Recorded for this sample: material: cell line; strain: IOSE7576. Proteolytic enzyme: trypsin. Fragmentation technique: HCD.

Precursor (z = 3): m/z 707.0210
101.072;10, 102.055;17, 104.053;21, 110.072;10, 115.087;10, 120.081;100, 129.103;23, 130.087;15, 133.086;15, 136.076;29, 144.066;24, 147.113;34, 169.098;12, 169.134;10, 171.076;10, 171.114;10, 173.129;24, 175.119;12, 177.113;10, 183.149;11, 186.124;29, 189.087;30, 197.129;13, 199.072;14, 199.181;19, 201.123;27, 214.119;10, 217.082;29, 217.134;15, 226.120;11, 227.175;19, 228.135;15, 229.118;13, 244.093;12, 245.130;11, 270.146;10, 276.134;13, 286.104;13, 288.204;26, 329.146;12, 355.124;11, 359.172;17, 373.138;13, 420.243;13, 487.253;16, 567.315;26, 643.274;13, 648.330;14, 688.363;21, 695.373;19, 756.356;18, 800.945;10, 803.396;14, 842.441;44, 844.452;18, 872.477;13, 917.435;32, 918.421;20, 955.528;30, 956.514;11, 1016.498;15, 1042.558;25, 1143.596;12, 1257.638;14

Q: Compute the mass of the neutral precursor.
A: 2118.041 Da, obtained as 3 × (m/z − 1.00728).

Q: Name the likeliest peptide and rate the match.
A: DTSSINPFNTSLFQFSSVK
ID confidence: 99%
Other candidates: nothing close

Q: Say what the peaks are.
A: 101.072 Q immonium; 120.081 F immonium; 129.103 y1-H2O; 130.087 y1-NH3; 147.113 y1; 189.087 a2; 199.072 b2-H2O; 217.082 b2; 286.104 b3-H2O; 359.172 NPF internal; 373.138 b4-H2O; 420.243 y4; 567.315 y5; 695.373 y6; 842.441 y7; 955.528 y8; 1042.558 y9; 1143.596 y10; 1257.638 y11

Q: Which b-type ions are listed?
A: b2.

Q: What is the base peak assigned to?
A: It is F immonium at m/z 120.081: the immonium ion of phenylalanine.